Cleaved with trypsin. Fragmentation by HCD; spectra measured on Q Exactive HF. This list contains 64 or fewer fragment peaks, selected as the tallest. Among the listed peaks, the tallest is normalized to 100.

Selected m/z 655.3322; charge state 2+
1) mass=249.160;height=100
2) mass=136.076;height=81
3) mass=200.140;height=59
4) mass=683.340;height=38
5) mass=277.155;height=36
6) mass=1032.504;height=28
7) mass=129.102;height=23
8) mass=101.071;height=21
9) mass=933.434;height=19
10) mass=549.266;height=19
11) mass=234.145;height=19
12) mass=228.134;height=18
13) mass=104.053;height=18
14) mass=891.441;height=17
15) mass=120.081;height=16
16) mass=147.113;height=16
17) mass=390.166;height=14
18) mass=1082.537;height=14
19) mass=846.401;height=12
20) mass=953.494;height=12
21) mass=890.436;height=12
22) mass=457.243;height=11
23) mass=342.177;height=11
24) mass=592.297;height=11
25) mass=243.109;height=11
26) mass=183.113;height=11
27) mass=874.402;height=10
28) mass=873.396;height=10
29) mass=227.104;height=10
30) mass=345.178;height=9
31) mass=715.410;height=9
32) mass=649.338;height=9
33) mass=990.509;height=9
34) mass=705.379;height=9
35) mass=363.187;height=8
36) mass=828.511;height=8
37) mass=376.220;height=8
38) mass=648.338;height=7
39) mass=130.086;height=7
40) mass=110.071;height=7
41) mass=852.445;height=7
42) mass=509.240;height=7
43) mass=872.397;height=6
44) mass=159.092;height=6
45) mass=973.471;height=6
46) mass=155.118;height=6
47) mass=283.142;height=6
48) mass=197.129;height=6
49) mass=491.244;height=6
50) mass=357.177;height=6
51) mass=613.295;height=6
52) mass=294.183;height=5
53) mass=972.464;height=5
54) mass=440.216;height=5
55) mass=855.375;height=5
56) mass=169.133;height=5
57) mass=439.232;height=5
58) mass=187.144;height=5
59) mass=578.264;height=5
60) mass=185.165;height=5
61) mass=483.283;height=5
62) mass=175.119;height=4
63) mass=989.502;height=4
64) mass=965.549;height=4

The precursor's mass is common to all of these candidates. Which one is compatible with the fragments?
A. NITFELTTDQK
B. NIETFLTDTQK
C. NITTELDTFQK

The peptide is NIETFLTDTQK (B). Match counts for b and y ions: 6 for A, 10 for B and 4 for C.

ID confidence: 0.90
Lower-ranked matches: YIVSYPEYFK via the M+1 peak, probability 0.05
Fragment ions (first sequence):
147.11: y1
376.22: y3
491.24: y4
592.30: y5
705.38: y6
852.45: y7
953.49: y8
1082.54: y9
228.13: b2
357.18: b3
129.10: y1-H2O
130.09: y1-NH3
440.22: b4-H2O
200.14: a2
101.07: imm. Q
120.08: imm. F
Further peaks fit a co-eluting peptide: VGPNASSMQVVNQVWESK, 3+, precursor 653.99. Ions: y2 234.15, y3 363.19, b5 439.23, y4 549.27, b7 613.30, y5 648.34, b9 872.40, y7 890.44, y8 989.50